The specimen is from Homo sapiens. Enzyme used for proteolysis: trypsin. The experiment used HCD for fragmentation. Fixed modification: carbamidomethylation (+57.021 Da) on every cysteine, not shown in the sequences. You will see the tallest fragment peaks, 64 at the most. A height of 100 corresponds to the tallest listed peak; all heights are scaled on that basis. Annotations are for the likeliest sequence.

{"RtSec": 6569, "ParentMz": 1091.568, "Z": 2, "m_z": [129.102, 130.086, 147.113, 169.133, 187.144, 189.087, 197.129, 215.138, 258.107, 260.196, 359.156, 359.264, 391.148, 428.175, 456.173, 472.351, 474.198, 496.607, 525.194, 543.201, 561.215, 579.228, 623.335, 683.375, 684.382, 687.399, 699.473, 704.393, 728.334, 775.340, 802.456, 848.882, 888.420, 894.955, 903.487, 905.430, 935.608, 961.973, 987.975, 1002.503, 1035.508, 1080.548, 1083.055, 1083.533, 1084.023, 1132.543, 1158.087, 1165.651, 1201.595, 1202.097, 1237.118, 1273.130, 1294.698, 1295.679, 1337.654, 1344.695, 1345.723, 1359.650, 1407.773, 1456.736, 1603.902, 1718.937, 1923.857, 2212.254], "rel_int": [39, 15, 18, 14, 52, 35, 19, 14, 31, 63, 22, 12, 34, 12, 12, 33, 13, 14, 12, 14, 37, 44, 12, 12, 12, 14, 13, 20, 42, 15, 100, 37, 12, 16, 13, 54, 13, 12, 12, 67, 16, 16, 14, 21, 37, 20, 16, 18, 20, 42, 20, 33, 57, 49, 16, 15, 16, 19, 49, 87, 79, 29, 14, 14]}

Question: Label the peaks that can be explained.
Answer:
147.113  y1 +K
260.196  y2 +L
359.264  y3 +V
472.351  y4 +L
699.473  y6 +QV
935.608  y8 +HV
1165.651  y10 +DD
1294.698  y11 +E
1407.773  y12 +I
704.393  y12++
1603.902  y14 +PV
802.456  y14++
1718.937  y15 +D
903.487  y16++ +S
189.087  b2 +ST
579.228  b6
775.340  b8 +PV
888.420  b9 +I
961.973  b18++
129.102  y1-H2O
130.086  y1-NH3
258.107  b3-H2O
359.156  b4-H2O
561.215  b6-H2O
1083.055  precursor-NH3++
169.133  int(PV-CO)
197.129  int(PV)
391.148  int(STSD)

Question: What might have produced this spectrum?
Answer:
1) STSTSDPVIEDDHVQVLVLK, probability 99%

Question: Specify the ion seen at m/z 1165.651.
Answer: At m/z 1165.651 the ion is y10, which denotes the last 10 residues (DDHVQVLVLK), charge 1+.

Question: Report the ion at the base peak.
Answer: m/z 802.456, ion y14++, the last 14 residues (PVIEDDHVQVLVLK), charge 2+.

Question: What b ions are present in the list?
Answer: b2, b6, b8, b9 and b18.